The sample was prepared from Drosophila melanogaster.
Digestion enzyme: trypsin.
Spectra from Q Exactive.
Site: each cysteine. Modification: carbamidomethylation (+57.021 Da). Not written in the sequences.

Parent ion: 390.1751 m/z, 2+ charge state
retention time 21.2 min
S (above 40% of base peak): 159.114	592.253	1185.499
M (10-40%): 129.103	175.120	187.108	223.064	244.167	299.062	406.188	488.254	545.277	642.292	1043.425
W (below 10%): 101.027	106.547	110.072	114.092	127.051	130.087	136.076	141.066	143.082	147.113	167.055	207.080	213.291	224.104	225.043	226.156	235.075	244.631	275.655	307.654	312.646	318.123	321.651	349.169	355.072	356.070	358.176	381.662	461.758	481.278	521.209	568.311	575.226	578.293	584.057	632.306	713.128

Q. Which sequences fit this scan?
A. M(+15.99)SGPM(+15.99)PK
Est. probability: 99%

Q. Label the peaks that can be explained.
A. y1 at 147.113, y2 at 244.167, y4 at 488.254, y4 2+ at 244.631, y5 at 545.277, y6 at 632.306, b2 at 235.075, y1-H2O at 129.103, y1-NH3 at 130.087, y2-H2O at 226.156, y5-CH4SO at 481.278, y6-CH4SO at 568.311, y6-H2O 2+ at 307.654, a2 at 207.080, precursor-CH4SO 2+ at 358.176, precursor-NH3 2+ at 381.662

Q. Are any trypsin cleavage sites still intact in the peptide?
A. No, none.

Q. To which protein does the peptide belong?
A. Cytosol aminopeptidase (S-Lap1, Q9VSM6), residues 95 to 101; number of other genes with the same peptide: 1.

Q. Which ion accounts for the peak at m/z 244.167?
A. m/z 244.167 = y2; the last 2 residues (PK), charge 1+.